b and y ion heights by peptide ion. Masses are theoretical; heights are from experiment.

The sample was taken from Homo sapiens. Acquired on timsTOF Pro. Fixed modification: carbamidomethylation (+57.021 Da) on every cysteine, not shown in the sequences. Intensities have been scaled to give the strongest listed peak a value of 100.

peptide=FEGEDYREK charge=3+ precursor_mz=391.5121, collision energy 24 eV
432.257 47 y3
448.709 28 y7^2
595.320 53 y4
710.347 100 y5
839.389 16 y6

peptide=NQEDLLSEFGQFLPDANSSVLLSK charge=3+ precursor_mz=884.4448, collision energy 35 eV
460.313 33 y4
487.178 52 b4
565.806 61 y11^2
600.262 100 b5
622.348 97 y12^2
713.346 88 b6
733.445 60 y7
788.422 67 y15^2
847.488 62 y8
926.478 88 y17^2
929.421 25 b8
969.994 61 y18^2
1033.552 58 y10
1076.490 34 b9
1083.078 52 y20^2
1130.605 55 y11
1133.511 52 b10
1521.722 22 b13

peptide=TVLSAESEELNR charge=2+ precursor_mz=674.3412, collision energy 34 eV
201.123 47 b2
289.162 65 y2
314.207 100 b3
401.239 33 b4
402.246 41 y3
472.277 79 b5
531.289 70 y4
660.331 22 y5
688.351 35 b7
747.363 54 y6
817.394 6 b8
876.406 62 y7
947.443 33 y8
1034.475 87 y9
1147.559 64 y10

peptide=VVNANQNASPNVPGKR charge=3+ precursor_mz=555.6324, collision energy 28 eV
313.187 73 b3
360.235 46 y3
384.224 86 b4
384.230 39 y7^2
457.288 76 y4
463.264 26 y9^2
556.357 60 y5
584.315 37 y11^2
626.326 32 b6
641.337 77 y12^2
670.399 60 y6
676.855 90 y13^2
733.877 41 y14^2
740.369 58 b7
767.452 100 y7
783.411 76 y15^2
811.406 30 b8
854.484 49 y8
925.521 42 y9
995.490 13 b10
1039.564 38 y10

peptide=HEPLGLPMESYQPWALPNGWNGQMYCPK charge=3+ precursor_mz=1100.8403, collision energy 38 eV
244.166 36 y2
267.109 92 b2
404.196 26 y3
477.246 42 b4
534.267 63 b5
592.255 32 y9^2
647.351 57 b6
691.824 33 b12^2
698.300 41 y5
726.313 56 y12^2
818.374 28 y14^2
826.359 16 y6
833.390 86 b14^2
868.909 60 b15^2
875.444 10 b8
883.380 42 y7
925.451 100 b16^2
959.940 19 y16^2
1091.519 38 b10
1152.549 29 b20^2
1209.570 5 b21^2
1254.582 26 b11
1354.567 21 y11
1382.641 24 b12
1451.620 19 y12
1635.741 23 y14

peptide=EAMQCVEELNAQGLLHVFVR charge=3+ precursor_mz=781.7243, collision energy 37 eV
274.187 31 y2
332.127 20 b3
421.256 100 y3
460.186 42 b4
470.790 53 y8^2
520.324 54 y4
570.338 48 y10^2
620.217 34 b5
627.359 61 y11^2
657.383 39 y5
683.901 72 y12^2
748.423 38 y13^2
770.467 52 y6
812.944 39 y14^2
862.478 49 y15^2
883.551 6 y7
940.573 27 y8
942.493 54 y16^2
1006.523 40 y17^2
1068.631 25 y9
1072.043 27 y18^2
1139.668 11 y10
1253.711 23 y11

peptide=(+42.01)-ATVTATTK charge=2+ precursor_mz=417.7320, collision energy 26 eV
248.160 30 y2
349.208 29 y3
420.245 32 y4
521.293 100 y5
620.361 20 y6
688.351 15 b7
721.409 14 y7

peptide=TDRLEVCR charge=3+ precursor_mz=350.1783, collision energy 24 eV
335.150 49 y2
373.183 67 b3
416.727 49 y6^2
434.218 51 y3
474.240 100 y7^2
486.267 32 b4
563.261 45 y4
615.310 38 b5
676.345 25 y5

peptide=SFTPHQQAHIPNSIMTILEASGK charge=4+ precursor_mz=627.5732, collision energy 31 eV
235.108 46 b2
291.166 39 y3
336.155 53 b3
359.211 71 y7^2
362.203 27 y4
475.255 81 y9^2
491.246 45 y5
517.744 48 b9^2
570.267 22 b5
574.286 36 b10^2
604.330 87 y6
679.834 32 b12^2
680.861 25 y13^2
698.326 12 b6
717.414 91 y7
723.350 100 b13^2
779.892 29 b14^2
818.462 58 y8
826.384 13 b7
845.412 29 b15^2
897.421 36 b8
905.480 33 y17^2
949.502 31 y9
1034.480 47 b9
1147.564 50 b10

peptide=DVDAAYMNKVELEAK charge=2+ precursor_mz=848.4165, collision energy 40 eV
330.130 57 b3
347.193 71 y3
401.167 44 b4
460.277 45 y4
472.204 53 b5
589.319 74 y5
635.267 100 b6
688.388 64 y6
766.308 51 b7
816.483 42 y7
930.525 24 y8
1061.566 53 y9
1224.629 38 y10
1295.666 44 y11
1481.730 8 y13

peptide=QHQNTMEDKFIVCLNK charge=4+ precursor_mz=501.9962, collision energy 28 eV
261.156 100 y2
394.183 73 b3
508.226 40 b4
534.270 10 y4
609.274 52 b5
633.332 69 y10^2
698.852 51 y11^2
746.423 61 y6

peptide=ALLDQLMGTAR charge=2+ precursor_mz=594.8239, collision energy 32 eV
246.156 5 y2
298.213 20 b3
404.225 43 y4
413.239 26 b4
535.266 71 y5
541.298 42 b5
648.350 100 y6
654.382 55 b6
776.408 65 y7
891.435 74 y8
1004.519 96 y9

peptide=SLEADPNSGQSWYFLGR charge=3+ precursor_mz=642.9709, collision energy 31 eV
232.140 69 y2
328.182 58 y5^2
330.166 49 b3
345.224 49 y3
401.203 50 b4
492.293 89 y4
516.230 67 b5
613.283 44 b6
655.356 100 y5
657.815 76 y11^2
706.341 47 y12^2
727.326 68 b7
814.358 51 b8
841.436 67 y6
871.379 33 b9
928.468 83 y7
999.438 40 b10
1056.526 35 y8
1086.470 35 b11
1113.548 31 y9

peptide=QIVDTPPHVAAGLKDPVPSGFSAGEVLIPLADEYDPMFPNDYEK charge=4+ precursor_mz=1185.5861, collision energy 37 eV
439.219 28 y3
570.755 51 y9^2
765.341 78 y6
912.410 28 y7
972.422 100 y16^2
1140.503 11 y9
1255.530 28 y10
1285.666 53 b26^2
1398.750 35 b28^2